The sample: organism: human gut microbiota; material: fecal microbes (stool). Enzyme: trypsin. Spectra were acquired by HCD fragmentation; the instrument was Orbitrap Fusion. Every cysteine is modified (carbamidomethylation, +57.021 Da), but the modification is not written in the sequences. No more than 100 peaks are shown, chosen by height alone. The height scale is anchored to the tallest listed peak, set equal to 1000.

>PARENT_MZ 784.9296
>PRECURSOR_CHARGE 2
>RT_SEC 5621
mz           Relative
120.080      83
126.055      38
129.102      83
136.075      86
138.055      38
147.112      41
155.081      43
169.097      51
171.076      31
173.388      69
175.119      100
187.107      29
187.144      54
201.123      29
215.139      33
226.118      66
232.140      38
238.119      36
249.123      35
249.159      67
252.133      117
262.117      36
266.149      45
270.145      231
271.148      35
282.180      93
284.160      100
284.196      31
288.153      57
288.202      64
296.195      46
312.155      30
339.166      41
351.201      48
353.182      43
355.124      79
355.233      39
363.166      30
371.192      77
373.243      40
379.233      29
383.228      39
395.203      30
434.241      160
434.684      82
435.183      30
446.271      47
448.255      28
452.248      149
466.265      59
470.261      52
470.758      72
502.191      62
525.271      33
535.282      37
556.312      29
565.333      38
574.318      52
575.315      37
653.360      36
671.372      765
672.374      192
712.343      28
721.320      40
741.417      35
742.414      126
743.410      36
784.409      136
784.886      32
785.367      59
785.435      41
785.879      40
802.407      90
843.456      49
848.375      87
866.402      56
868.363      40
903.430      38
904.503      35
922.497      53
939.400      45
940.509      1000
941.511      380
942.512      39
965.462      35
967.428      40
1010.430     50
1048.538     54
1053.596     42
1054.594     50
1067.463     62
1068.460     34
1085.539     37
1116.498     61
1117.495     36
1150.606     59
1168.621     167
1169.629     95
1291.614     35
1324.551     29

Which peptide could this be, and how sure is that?
VSTIS(fo)LPTAPPATGTK (prob. 90%)

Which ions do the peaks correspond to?
y1-H2O	129.102
y1	147.112
b2-H2O	169.097
b2	187.107
TI-CO internal	187.144
TI internal	215.139
APP internal	266.149
b3-H2O	270.145
b3-H2O 13C	271.148
b3	288.153
b4-H2O	383.228
y10 2+	470.758
y6-H2O	556.312
y6	574.318
y7-H2O	653.360
y7	671.372
y7 13C	672.374
y8	742.414
y9	843.456
y10-H2O	922.497
y10	940.509
y10 13C	941.511
y10 13C2	942.512
y11	1053.596
y11 13C	1054.594
y12-H2O	1150.606
y12	1168.621
y12 13C	1169.629

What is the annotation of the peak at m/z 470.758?
The signal at m/z 470.758 is annotated y10 2+: the last 10 residues (PTAPPATGTK), charge 2+.

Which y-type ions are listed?
y1, y6, y7, y8, y9, y10, y11 and y12.

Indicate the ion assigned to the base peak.
For m/z 940.509, the assignment is y10: the last 10 residues (PTAPPATGTK), charge 1+.

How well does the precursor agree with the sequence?
Since the calculated m/z is 784.9301, the error works out to -0.7 ppm.